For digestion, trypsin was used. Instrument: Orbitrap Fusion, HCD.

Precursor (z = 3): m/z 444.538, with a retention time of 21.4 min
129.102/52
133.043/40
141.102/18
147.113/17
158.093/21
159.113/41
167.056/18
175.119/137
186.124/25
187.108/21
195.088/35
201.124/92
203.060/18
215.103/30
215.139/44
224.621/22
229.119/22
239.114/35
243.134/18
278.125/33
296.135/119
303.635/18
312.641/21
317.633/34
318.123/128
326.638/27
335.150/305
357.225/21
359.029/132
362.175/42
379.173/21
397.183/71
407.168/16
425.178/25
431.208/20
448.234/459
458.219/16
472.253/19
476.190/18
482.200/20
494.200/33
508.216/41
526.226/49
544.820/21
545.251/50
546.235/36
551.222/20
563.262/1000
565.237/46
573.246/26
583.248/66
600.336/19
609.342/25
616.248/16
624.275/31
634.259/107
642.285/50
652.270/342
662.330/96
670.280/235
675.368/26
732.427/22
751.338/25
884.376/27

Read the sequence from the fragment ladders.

For the precursor at m/z 444.538 in charge state 3+, the neutral mass is 1330.592 Da.

y ladder from the C-terminus, baseline water + proton = 19.018:
y1 175.119: +156.101 = R
y2 335.150: +160.031 = C(+57.02)
y3 448.234: +113.084 = L/I
y4 563.262: +115.028 = D
y5 662.330: +99.068 = V
Last y ion to MH+: 669.27 = an unread stretch

The b series goes from the N-terminus, and its starting value is a proton (1.007):
b? 296.135: +295.128 = an unread stretch
b? 397.183: +101.048 = T
b? 526.226: +129.043 = E
b? 583.248: +57.022 = G
b? 670.280: +87.032 = S
b? 884.376: +214.096 = possibly D + V
Remainder from the last b ion to MH+ minus water: 429.21 = an unread stretch

What the steps support is <gap 295.128>TEGSVDLC[Carbamidomethyl]R; they leave the rest open. Leu and Ile weigh the same, so both are written L.

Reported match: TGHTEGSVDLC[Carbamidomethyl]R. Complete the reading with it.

295.128: TGH, 295.128 by calculation
Calculated mass 1330.594 Da; observed 1330.592 Da.

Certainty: firm, 99%
Fragment ions: 563.262 is y4, 448.234 is y3, 652.270 is b7-H2O, 335.150 is y2, 670.280 is b7, 175.119 is y1, 318.123 is y2-NH3, 296.135 is b3, 662.330 is y5, 201.124 is internal DL-CO, 397.183 is b4, 583.248 is b6, 545.251 is y4-H2O, 642.285 is a7, 526.226 is b5, 565.237 is b6-H2O, 159.113 is internal SV-CO, 508.216 is b5-H2O, 133.043 is C(cam) immonium, 546.235 is y4-NH3, 239.114 is internal HT, 195.088 is internal GH, 278.125 is b3-H2O, 215.103 is internal VD, 326.638 is b7-H2O++, 884.376 is b9, 751.338 is b8-H2O, 425.178 is internal GHTE, 229.119 is internal DL, 224.621 is y3++, 379.173 is b4-H2O, 187.108 is internal SV, 158.093 is y1-NH3, 431.208 is y3-NH3